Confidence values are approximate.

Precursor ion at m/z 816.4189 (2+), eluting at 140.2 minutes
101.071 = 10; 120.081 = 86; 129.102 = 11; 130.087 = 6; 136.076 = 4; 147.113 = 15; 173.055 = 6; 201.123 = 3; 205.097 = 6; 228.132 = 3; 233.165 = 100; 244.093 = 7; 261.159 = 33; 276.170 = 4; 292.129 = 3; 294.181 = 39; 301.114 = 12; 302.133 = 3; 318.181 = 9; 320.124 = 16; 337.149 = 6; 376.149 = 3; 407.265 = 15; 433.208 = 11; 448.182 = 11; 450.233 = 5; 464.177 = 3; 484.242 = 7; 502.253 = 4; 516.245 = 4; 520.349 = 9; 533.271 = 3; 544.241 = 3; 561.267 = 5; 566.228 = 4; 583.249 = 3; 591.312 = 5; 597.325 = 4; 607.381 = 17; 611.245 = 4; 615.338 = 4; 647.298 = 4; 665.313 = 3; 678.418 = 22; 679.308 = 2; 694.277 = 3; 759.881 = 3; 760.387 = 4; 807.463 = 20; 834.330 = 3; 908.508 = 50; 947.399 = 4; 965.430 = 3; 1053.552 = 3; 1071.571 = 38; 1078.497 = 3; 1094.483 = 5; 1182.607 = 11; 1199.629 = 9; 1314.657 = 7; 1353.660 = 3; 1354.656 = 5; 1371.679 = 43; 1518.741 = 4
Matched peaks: a2 (233.165), Imm-F (120.081), y8 (908.508), y12 (1371.679), y2 (294.181), y9 (1071.571), b2 (261.159), y6 (678.418), y7 (807.463), y5 (607.381), internal FGD (320.124), y3 (407.265), y1 (147.113), internal GDQ (301.114), internal FGDQ (448.182), y1-H2O (129.102), y10-NH3 (1182.607), b4 (433.208), Imm-Q (101.071), y4 (520.349), b3 (318.181), y10 (1199.629), y11 (1314.657), internal DQ (244.093), internal FG (205.097), internal GD (173.055), y1-NH3 (130.087), y12-NH3 (1354.656), b5 (561.267), b10-H2O (1094.483), y10-H2O 2+ (591.312), y2-H2O (276.170), Imm-Y (136.076), y13 2+ M+1 (760.387), y13 (1518.741), internal GDQY (464.177), y9-H2O (1053.552), internal QY (292.129), y13 2+ (759.881), internal SL (201.123), y12-H2O (1353.660), a5 (533.271), internal TEA (302.133), b5-NH3 (544.241)
Leading candidate: LFGDQYTEASLIFK
Assignment confidence: 0.99
Chemical formula: C77H114N16O23 | Calculated mass: 1630.8243 Da | Mass error: -0.6 ppm | Matched intensity: 90% | Bonds covered: 13 of 13 | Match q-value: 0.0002 | Source protein: AAEL008829-PA (AaeL_AAEL008829, A0A1S4FKP5) | Species: Aedes aegypti | Observed mass: 1630.823 Da

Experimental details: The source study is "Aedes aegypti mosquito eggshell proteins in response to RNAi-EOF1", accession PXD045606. The sample comes from Aedes aegypti aegypti. Experimental condition: material: eggshell from mature ovarian follicles; extract: 6 M guanidine hydrochloride extraction, gel band; time: 4 days after blood meal. enzyme=trypsin. Measured on Q Exactive Plus.